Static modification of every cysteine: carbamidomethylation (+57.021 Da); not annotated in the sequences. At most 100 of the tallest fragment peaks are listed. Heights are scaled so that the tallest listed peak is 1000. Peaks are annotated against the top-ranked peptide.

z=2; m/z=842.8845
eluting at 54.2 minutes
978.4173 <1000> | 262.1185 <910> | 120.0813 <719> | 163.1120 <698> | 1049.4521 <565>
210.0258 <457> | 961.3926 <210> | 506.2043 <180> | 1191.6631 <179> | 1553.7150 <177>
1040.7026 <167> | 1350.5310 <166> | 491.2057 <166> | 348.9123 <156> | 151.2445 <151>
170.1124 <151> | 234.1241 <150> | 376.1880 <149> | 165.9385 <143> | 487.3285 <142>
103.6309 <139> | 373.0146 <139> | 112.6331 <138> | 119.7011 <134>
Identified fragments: 491.2057 is y4, 978.4173 is y8, 1049.4521 is y9, 262.1185 is b2, 961.3926 is y8-NH3, 506.2043 is b4-NH3, 234.1241 is a2, 120.0813 is Imm-F
ID: FNFNLAPDQFDNDK (0.90)
Modified residues: none
Formula: C76H105N19O25
Calculated mass: 1683.7529 Da
Precursor error: +0.9 ppm
Explained intensity: 54%
Observed mass: 1683.754 Da
Residues whose order the peaks leave open: F1-N2, F3-L5, P7-F10, D11-K14

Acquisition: Peptides were produced with trypsin as the protease. Which instrument and fragmentation? Q Exactive and HCD.